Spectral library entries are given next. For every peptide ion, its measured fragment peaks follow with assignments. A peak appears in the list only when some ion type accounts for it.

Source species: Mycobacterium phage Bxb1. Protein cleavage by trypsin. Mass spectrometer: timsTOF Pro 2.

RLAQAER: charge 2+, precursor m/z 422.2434
235.15 24 b4^2+
242.20 43 a2
253.16 25 b2-NH3
270.19 25 b2
287.13 13 y2-NH3
324.20 21 b3-NH3
341.23 81 b3
358.17 63 y3-NH3
375.20 63 y3
400.18 11 int. AQAE
413.24 59 precursor-H2O^2+
413.73 999 precursor-NH3^2+
441.29 40 a4
451.28 17 b4-H2O
452.26 85 b4-NH3
469.29 348 b4
485.24 20 y4-H2O
486.23 14 y4-NH3
503.26 97 y4
512.33 316 a5
522.31 15 b5-H2O
523.30 257 b5-NH3
540.32 410 b5
556.28 41 y5-H2O
557.26 23 y5-NH3
574.29 580 y5
641.37 444 a6
651.35 12 b6-H2O
652.34 192 b6-NH3
669.36 893 b6
687.38 890 y6
Confidence: secure, 99%

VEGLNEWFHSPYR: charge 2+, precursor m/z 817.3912
228.13 84 int. LN
286.14 249 b3
371.23 90 a4
399.22 80 b4
435.23 472 y3
485.27 86 a5
495.26 79 b5-H2O
496.24 120 b5-NH3
504.26 91 y4-H2O
513.26 216 b5
522.27 613 y4
552.26 74 y8-H2O^2+
552.76 74 y8-H2O^2+ iso1
600.27 47 b10^2+
600.77 61 b10^2+ iso1
618.27 91 y9^2+
624.28 66 b6-H2O
659.33 845 y5
703.33 999 y11^2+
759.35 98 y12-NH3^2+
767.85 378 y12^2+
789.38 68 y6-NH3
800.38 282 a7
806.39 675 y6
808.88 762 precursor-NH3^2+
811.36 147 b7-NH3
828.38 242 b7
958.43 78 b8-NH3
975.45 89 b8
992.47 395 y7
1112.51 168 b9
1121.52 154 y8
1182.53 127 b10-NH3
1199.55 120 b10
1235.54 177 y9
Confidence: secure, 99%

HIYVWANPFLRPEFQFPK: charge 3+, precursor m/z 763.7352
223.15 152 a2
244.16 140 y2
251.15 319 b2
385.70 39 b6^2+
386.22 36 a3
391.24 29 y3
396.20 73 b3-H2O
414.21 91 b3
485.28 29 a4
491.24 47 b8^2+
513.28 95 b4
666.36 54 y5
699.36 60 b5
703.38 93 y11^2+
752.40 41 b6-H2O
758.07 107 precursor-NH3^3+
760.40 94 y12^2+
770.39 74 b6
795.40 29 y6
795.92 143 y13^2+
796.43 168 y13^2+ iso1
880.46 49 y14-NH3^2+
884.43 49 b7
888.96 127 y14^2+
938.50 177 y15^2+
938.99 252 y15^2+ iso1
1011.51 79 y16-NH3^2+
1020.03 719 y16^2+
1020.53 999 y16^2+ iso1
1023.51 95 b16^2+
Confidence: secure, 99%

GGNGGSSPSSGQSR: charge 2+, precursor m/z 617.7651
229.09 40 b3
286.12 31 b4
289.11 22 int. GGSS
325.13 18 b5-H2O
326.11 57 b5-NH3
343.13 39 b5
390.21 62 y3
412.16 28 b6-H2O
413.14 32 b6-NH3
430.20 27 y4-NH3
446.71 22 y9^2+
447.23 21 y4
499.19 104 b7-H2O
500.17 220 b7-NH3
503.73 64 y11^2+
517.20 57 b7
534.26 137 y5
552.24 28 y12-NH3^2+
552.74 28 y12-NH3^2+ iso1
560.76 40 y12^2+
580.75 21 y13-NH3^2+
597.23 20 b8-NH3
608.77 226 precursor-H2O^2+
609.27 248 precursor-NH3^2+
621.29 100 y6
701.28 15 b9
701.33 22 y7-NH3
718.35 999 y7
771.29 17 b10-NH3
787.37 44 y8-H2O
788.31 25 b10
805.38 440 y8
892.40 206 y9
949.43 13 y10
1006.45 126 y11
Confidence: probable, 90%

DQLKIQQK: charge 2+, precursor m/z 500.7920
216.10 126 a2
244.09 152 b2
258.15 131 y2-NH3
275.17 129 y2
339.17 39 b3-H2O
340.15 34 b3-NH3
357.18 374 b3
385.22 450 y3-H2O
386.20 165 y3-NH3
403.23 266 y3
467.26 135 b4-H2O
492.28 303 precursor-NH3^2+
516.31 517 y4
570.36 85 a5
598.35 106 b5
627.38 492 y5-NH3
644.41 999 y5
708.39 181 b6-H2O
726.41 521 b6
740.47 227 y6-NH3
757.49 751 y6
837.44 57 b7-NH3
868.53 78 y7-NH3
Confidence: secure, 98%